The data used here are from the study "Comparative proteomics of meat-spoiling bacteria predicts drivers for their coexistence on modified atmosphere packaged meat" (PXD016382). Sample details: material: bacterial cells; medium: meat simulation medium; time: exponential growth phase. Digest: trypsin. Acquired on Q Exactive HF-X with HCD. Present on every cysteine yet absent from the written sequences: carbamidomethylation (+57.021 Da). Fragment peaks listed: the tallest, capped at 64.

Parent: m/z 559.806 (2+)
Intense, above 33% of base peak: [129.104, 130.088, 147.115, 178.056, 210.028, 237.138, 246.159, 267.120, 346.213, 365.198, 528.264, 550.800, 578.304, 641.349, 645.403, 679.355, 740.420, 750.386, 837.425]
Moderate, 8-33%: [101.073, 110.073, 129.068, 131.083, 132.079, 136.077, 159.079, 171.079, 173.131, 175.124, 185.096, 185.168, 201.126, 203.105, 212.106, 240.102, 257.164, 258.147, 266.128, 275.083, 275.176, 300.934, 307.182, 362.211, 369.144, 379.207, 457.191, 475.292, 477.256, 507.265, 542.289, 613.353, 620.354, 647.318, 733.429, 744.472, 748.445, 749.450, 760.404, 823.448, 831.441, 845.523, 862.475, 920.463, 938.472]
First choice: QQELIQTMK
Confidence: very high, 99%
Modified residues: none; Elemental formula: C47H83N13O16S; Calculated monoisotopic mass: 1117.5801 Da; Bond coverage: 6 of 8; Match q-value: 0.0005; Residues the ladder does not order: T7-M8
Matched peaks:
| m/z | ion |
|---|---|
| 101.073 | a1 |
| 129.104 | y1-H2O |
| 130.088 | y1-NH3 |
| 147.115 | y1 |
| 240.102 | b2-NH3 |
| 369.144 | b3-NH3 |
| 379.207 | y3 |
| 507.265 | y4 |
| 550.800 | precursor-H2O²⁺ |
| 620.354 | y5 |
| 733.429 | y6 |
| 823.448 | b7-H2O |
| 862.475 | y7 |
Probably co-isolated: VHQYLVTSATTMAQK, 3+, precursor 559.97. Ions: b2 237.138, y2 275.176, y3 346.213, b3 365.198, y4 477.256, b4 528.264, y5 578.304, b5 641.349, y6 679.355, b6 740.420, y7 750.386, y8 837.425, y9 938.472